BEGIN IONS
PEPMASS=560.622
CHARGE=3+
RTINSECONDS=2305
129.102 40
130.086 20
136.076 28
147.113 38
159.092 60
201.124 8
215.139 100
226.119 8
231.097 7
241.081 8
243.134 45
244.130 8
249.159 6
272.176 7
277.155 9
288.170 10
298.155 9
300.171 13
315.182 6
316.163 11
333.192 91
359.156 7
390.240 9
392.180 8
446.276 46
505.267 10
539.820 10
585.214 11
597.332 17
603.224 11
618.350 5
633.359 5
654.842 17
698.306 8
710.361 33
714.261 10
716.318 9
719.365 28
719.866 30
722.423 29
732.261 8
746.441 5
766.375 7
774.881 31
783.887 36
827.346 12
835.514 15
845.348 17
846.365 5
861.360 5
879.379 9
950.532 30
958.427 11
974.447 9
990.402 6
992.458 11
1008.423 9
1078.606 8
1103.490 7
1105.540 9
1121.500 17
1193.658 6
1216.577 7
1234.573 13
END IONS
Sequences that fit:
1. LEEDDKDLYILWK	0.99
Molecular formula: C78H118N16O25 | Share of listed intensity explained: 82% | Backbone bonds with an ion: 12 of 12 | Protein's organism: Homo sapiens | Measured neutral mass: 1678.844 Da | Residues whose order the peaks leave open: none
Peak annotations:
y1-H2O	129.102
y1-NH3	130.086
imm Y	136.076
y1	147.113
imm W	159.092
a2	215.139
b2	243.134
int(DK)	244.130
int(LY-CO)	249.159
int(LW-CO)	272.176
int(LY)	277.155
int(LW)	300.171
y2-H2O	315.182
y2-NH3	316.163
y2	333.192
int(DDK)	359.156
int(LYI)	390.240
int(DLY)	392.180
y3	446.276
int(DLYI)	505.267
y8 2+	539.820
y9 2+	597.332
y10 2+	654.842
y11-H2O 2+	710.361
y11 2+	719.365
y11 2+ M+1	719.866
y5	722.423
y12-H2O 2+	774.881
y12 2+	783.887
b7-H2O	827.346
y6	835.514
b7	845.348
y7	950.532
b8	958.427
b9-H2O	1103.490
b9	1121.500
y9	1193.658
b10-H2O	1216.577
b10	1234.573

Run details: Taxonomy: Homo sapiens. Sample details: run type: fraction series; strain: Hep3B; material: cells; health: hepatocellular carcinoma; method: Q Exactive, data-dependent LC-MS/MS; fraction: fraction 3. Fragmentation was carried out by HCD.